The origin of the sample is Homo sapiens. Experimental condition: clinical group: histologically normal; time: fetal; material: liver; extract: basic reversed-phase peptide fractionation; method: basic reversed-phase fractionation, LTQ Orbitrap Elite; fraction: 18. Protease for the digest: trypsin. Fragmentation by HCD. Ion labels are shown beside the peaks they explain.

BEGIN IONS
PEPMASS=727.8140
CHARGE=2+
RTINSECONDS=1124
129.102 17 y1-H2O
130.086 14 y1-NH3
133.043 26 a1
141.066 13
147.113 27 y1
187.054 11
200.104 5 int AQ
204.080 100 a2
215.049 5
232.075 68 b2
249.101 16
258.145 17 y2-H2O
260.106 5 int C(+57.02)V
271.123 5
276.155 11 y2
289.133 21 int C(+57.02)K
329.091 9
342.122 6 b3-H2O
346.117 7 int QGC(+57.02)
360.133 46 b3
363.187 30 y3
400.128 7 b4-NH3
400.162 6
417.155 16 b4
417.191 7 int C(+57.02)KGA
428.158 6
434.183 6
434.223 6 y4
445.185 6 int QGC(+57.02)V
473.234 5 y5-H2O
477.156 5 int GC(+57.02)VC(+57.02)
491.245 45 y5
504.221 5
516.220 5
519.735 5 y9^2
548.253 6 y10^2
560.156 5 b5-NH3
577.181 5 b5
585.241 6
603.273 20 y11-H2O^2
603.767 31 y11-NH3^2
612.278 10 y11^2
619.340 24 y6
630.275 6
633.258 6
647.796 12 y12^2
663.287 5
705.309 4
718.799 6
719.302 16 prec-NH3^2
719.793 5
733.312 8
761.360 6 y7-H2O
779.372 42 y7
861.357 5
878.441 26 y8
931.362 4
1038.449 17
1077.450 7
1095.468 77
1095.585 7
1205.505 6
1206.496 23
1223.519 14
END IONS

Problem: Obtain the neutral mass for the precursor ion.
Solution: 1453.613 Da, i.e. (m/z − 1.00728) × 2.

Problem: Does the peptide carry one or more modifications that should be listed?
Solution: Reportable modification: yes; carbamidomethylation on C1, carbamidomethylation on C5 and carbamidomethylation on C7.

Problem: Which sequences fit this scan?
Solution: C(+57.02)AQGC(+57.02)VC(+57.02)KGASEK
Conf.: very high

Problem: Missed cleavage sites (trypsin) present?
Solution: Uncut after K8; total 1.

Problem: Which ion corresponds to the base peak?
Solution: m/z 204.080 represents a2, namely the first 2 residues (CA), charge 1+, minus CO.

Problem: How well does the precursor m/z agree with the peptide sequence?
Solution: The mass error is +1.5 ppm, as the calculated m/z is 727.8129.

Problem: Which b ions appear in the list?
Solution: b2, b3, b4 and b5.